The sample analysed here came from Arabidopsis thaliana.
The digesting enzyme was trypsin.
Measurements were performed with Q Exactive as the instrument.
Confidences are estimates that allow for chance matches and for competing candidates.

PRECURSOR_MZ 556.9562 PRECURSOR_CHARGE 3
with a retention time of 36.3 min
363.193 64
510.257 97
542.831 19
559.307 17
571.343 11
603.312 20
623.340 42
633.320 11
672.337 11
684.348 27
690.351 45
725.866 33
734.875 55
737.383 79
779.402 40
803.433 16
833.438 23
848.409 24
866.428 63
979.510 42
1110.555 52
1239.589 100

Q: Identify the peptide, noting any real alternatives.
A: TVTKEMLENLFSEK
How sure: high, 99%

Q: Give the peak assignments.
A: 363.193 is y3, 510.257 is y4, 623.340 is y5, 737.383 is y6, 866.428 is y7, 979.510 is y8, 1110.555 is y9, 1239.589 is y10, 684.348 is y11^2, 734.875 is y12^2, 559.307 is b5, 690.351 is b6, 803.433 is b7, 848.409 is y7-H2O, 725.866 is y12-H2O^2, 672.337 is b6-H2O

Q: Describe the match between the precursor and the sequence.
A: The error is +1.6 ppm, given a calculated m/z of 556.9553.